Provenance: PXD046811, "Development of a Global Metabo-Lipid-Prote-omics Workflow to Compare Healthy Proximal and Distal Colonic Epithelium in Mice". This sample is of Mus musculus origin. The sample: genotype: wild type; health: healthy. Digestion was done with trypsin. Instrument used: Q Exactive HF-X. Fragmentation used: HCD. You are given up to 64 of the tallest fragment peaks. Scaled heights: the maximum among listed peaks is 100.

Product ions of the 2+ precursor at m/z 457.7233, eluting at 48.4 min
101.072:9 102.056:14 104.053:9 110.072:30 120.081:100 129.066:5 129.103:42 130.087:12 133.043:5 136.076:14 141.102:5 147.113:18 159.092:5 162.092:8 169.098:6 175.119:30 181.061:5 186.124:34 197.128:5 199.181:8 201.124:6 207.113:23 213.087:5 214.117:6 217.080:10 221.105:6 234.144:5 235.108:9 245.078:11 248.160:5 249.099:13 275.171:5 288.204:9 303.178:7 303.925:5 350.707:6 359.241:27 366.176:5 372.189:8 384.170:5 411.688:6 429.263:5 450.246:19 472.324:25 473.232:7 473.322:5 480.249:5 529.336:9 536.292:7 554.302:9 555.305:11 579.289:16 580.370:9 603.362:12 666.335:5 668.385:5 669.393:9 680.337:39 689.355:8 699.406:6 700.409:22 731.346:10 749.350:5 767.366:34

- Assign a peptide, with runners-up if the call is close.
  FSTEFQR, probability 99%

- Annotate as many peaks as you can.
  imm. Q at 101.072, imm. E at 102.056, imm. F at 120.081, y1 at 175.119, a2 at 207.113, b2 at 235.108, y2 at 303.178, y3 at 450.246, y4 at 579.289, y5 at 680.337, y6 at 767.366

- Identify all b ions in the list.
  b2.

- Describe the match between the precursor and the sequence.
  We calculate m/z 457.7220, so the error is +2.9 ppm.